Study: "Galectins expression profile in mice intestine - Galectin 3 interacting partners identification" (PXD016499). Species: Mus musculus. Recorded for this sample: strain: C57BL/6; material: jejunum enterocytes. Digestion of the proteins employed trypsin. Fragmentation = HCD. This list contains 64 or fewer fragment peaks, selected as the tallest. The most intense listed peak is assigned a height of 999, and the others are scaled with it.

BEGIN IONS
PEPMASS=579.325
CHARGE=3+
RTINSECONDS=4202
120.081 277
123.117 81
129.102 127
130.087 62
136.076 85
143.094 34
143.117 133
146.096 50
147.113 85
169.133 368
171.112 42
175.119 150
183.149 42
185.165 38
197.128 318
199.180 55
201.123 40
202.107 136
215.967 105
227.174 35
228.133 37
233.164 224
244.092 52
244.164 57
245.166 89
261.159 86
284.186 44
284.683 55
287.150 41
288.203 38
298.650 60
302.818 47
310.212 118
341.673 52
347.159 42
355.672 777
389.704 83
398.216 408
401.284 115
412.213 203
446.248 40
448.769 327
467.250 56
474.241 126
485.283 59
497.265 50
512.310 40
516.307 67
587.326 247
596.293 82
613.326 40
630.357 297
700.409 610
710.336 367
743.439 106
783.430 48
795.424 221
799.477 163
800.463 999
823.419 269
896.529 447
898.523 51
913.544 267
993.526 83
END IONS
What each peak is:
m/z 175.119: y1
m/z 288.203: y2
m/z 401.284: y3
m/z 630.357: y5
m/z 743.439: y6
m/z 800.463: y7
m/z 913.544: y8
m/z 467.250: b3
m/z 596.293: b4
m/z 298.650: b4++
m/z 710.336: b5
m/z 355.672: b5++
m/z 823.419: b6
m/z 412.213: b6++
m/z 993.526: b8
m/z 497.265: b8++
m/z 613.326: y5-NH3
m/z 783.430: y7-NH3
m/z 347.159: b5-NH3++
m/z 146.096: a1
m/z 795.424: a6
m/z 143.117: internal IG-CO
m/z 171.112: internal IG
m/z 199.180: internal II-CO
m/z 227.174: internal II
m/z 228.133: internal NI
m/z 244.092: internal EN
m/z 120.081: imm. F
Candidate peptides: {"(+26.02)-FRHENIIGINDIIR": "leaning, 70%"}
Neutral mass: 1734.953 Da